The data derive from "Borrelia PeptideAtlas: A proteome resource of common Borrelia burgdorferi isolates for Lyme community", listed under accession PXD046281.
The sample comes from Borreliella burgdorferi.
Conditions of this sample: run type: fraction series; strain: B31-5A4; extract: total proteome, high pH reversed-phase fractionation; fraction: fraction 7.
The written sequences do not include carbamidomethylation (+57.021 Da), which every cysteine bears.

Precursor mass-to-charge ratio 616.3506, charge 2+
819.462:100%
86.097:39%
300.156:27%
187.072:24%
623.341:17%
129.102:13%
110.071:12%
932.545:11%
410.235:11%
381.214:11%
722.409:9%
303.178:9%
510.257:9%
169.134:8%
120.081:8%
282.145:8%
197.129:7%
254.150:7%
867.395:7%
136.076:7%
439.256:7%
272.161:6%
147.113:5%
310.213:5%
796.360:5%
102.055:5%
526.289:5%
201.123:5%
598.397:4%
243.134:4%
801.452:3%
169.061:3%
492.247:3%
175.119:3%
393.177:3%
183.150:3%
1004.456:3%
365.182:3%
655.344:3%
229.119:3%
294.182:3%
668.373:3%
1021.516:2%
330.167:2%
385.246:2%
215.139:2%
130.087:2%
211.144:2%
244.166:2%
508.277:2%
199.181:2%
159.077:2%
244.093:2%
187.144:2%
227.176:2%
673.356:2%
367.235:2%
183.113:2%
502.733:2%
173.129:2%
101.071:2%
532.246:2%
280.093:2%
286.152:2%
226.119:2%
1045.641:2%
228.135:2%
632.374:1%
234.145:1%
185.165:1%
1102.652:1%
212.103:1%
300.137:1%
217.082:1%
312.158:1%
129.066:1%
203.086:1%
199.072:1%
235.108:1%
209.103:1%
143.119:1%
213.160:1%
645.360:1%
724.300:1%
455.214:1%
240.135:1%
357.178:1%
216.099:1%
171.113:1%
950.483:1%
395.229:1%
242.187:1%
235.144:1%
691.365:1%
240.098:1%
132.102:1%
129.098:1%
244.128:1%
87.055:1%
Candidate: no reliable match
Neutral mass: 1230.687 Da